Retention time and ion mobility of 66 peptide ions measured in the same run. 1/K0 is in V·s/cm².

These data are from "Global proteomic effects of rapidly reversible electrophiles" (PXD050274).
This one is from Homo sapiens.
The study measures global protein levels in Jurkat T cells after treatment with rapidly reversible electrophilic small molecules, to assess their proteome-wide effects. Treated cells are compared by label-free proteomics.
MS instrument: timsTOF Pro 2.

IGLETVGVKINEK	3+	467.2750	29.4	0.768
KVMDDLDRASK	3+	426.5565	17.9	0.729
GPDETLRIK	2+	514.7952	21.1	0.842
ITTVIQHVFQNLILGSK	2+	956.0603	48.0	1.180
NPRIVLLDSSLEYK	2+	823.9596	34.3	1.071
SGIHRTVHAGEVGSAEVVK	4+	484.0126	17.9	0.829
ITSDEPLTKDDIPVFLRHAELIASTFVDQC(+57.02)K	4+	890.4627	50.3	1.074
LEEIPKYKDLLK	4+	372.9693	29.0	0.724
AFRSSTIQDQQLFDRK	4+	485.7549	25.6	0.756
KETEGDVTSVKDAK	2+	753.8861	14.1	0.931
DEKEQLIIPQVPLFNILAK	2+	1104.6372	52.0	1.231
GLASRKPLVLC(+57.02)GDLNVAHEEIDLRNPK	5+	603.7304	31.0	0.883
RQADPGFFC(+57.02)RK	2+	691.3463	20.4	0.958
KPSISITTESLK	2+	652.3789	25.5	0.946
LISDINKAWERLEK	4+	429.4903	33.0	0.737
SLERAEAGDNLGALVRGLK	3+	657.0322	32.8	0.938
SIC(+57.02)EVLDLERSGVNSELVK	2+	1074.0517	37.2	1.223
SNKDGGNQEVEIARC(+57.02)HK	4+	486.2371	14.6	0.749
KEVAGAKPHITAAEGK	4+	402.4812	14.1	0.767
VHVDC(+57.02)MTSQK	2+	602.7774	16.4	0.884
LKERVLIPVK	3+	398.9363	23.1	0.756
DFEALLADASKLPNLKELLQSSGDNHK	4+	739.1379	48.5	0.945
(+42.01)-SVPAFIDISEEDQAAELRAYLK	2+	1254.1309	49.9	1.268
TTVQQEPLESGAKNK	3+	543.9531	17.3	0.820
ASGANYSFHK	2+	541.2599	17.5	0.854
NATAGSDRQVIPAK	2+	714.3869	17.5	0.986
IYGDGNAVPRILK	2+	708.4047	28.8	1.033
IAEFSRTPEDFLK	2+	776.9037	33.2	1.048
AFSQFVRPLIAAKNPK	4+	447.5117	30.7	0.778
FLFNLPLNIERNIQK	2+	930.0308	44.4	1.186
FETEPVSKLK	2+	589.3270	22.0	0.931
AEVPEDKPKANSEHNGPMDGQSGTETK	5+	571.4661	16.0	0.865
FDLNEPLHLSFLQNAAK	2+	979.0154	42.7	1.129
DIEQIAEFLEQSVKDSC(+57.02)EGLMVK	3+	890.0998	56.6	1.059
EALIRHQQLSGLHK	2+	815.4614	19.6	1.058
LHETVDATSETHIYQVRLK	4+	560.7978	26.0	0.824
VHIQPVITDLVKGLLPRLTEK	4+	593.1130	45.9	0.844
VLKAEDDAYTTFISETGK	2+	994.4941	33.0	1.153
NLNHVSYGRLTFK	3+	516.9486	25.7	0.812
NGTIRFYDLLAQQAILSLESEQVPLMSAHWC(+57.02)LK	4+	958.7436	54.9	1.123
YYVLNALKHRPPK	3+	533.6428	23.5	0.822
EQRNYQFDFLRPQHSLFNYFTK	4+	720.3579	40.2	0.903
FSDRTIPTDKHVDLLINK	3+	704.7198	28.0	0.882
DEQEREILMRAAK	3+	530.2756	23.8	0.803
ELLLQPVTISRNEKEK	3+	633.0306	28.5	0.885
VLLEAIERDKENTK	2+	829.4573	24.7	1.081
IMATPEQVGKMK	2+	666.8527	22.8	0.986
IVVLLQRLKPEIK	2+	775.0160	32.7	1.071
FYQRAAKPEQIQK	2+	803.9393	16.7	1.027
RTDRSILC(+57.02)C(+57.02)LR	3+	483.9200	21.1	0.807
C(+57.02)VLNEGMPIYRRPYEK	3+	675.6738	27.1	0.892
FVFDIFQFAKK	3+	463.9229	45.4	0.757
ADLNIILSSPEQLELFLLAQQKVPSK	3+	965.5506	51.7	1.151
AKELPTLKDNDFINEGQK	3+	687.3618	27.7	0.884
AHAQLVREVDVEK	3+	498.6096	20.1	0.812
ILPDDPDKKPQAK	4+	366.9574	16.5	0.718
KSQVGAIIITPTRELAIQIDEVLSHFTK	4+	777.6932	52.9	1.005
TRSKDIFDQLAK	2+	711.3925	26.5	0.971
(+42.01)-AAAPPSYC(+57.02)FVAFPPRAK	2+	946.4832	39.2	1.160
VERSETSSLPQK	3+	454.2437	15.5	0.752
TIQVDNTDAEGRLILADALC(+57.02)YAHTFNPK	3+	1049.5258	46.2	1.239
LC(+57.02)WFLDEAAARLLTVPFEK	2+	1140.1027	53.5	1.265
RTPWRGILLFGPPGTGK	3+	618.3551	36.3	0.847
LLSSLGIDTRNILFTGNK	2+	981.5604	40.1	1.246
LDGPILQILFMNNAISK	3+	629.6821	52.8	0.888
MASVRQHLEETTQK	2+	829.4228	17.9	1.033